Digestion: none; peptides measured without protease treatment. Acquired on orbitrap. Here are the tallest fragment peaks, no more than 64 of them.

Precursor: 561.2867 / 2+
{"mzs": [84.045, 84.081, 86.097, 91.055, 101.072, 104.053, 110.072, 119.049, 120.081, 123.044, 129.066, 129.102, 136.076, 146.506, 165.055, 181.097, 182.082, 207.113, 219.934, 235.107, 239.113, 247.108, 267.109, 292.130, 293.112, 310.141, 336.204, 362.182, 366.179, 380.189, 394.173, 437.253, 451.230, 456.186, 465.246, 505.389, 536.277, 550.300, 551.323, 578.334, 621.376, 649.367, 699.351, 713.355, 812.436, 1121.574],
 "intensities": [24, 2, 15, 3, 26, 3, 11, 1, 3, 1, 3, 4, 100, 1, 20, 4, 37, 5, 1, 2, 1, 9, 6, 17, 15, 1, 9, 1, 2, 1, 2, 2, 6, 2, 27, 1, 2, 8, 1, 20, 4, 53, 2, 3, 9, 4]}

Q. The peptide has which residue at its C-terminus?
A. Tyrosine (Y)

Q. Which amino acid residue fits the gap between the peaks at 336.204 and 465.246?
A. The gap equals 129.042 and corresponds to glutamate (E), which has a residue mass of 129.043.

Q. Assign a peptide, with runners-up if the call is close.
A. VVHEIAYQY, probability 99%

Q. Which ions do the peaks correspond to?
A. [(182.082, "y1+"), (310.141, "y2+"), (336.204, "b3+"), (465.246, "b4+"), (578.334, "b5+"), (649.367, "b6+"), (812.436, "b7+"), (292.130, "y2-H2O+"), (293.112, "y2-NH3+"), (437.253, "a4+"), (621.376, "a6+"), (207.113, "int AY-CO"), (235.107, "int AY"), (239.113, "int HE-CO"), (267.109, "int HE"), (366.179, "int VHE"), (451.230, "int HEIA"), (84.045, "immonium E-H2O"), (86.097, "immonium L/I"), (101.072, "immonium Q"), (110.072, "immonium H"), (136.076, "immonium Y")]

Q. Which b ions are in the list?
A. b3, b4, b5, b6 and b7.